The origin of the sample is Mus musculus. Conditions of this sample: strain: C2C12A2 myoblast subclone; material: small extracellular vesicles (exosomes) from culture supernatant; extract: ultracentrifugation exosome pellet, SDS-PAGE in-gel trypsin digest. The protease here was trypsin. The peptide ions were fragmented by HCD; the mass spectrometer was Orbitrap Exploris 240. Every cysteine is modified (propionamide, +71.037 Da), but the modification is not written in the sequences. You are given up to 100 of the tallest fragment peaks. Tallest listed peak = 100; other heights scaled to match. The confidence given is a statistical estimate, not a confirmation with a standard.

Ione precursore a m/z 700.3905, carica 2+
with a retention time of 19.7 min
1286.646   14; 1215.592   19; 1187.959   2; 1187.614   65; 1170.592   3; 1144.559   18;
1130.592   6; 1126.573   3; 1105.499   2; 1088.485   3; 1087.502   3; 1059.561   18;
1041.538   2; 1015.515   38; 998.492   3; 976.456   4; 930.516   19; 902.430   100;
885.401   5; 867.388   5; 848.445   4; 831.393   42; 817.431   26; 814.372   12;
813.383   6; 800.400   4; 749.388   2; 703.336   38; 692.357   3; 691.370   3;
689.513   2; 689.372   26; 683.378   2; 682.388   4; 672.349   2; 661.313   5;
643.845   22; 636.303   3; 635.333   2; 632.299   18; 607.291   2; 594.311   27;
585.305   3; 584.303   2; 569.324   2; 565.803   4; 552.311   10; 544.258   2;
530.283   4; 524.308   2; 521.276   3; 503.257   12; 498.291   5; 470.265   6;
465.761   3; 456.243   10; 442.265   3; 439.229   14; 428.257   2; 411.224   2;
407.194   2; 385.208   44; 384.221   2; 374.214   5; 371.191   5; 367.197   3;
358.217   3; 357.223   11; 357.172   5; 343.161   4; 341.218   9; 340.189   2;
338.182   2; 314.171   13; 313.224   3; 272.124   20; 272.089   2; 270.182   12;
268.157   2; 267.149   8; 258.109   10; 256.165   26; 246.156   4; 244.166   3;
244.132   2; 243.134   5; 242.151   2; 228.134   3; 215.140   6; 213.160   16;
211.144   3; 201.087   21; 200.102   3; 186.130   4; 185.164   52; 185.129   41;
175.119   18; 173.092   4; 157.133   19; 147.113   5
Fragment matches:
mz,ion
175.12,y1
338.18,y2
439.23,y3
552.31,y4
689.37,y5
817.43,y6
930.52,y7
465.76,y7^2+
1059.56,y8
530.28,y8^2+
1130.59,y9
565.80,y9^2+
1187.61,y10
594.31,y10^2+
643.85,y11^2+
213.16,b2
270.18,b3
341.22,b4
470.27,b5
672.35,y5-NH3
800.40,y6-NH3
1041.54,y8-H2O
521.28,y8-H2O^2+
1170.59,y10-NH3
585.31,y10-H2O^2+
635.33,y11-NH3^2+
185.16,a2
313.22,a4
442.27,a5
228.13,internal VGA
258.11,internal GAE
314.17,internal AEI
371.19,internal EIQ
Best match: IVGAEIQHITYR
Certainty: 0.99
Modified residues: none; Chemical formula: C63H102N18O18; Precursor error: +3.2 ppm; Share of listed intensity explained: 38%; Cleavages seen: 11 of 11; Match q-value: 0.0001; Precursor neutral mass: 1398.766 Da; Order taken from the database: none
Likely co-fragmented peptide: IAAEIAQAEEQAR/2 at m/z 700.36, with b2 185.13, y2 246.16, b3 256.17, y3 374.21, b4 385.21, b5 498.29, y4 503.26, b6 569.32, y5 632.30, y6 703.34, y7 831.39, y8 902.43, y9 1015.52, y10 1144.56, y11 1215.59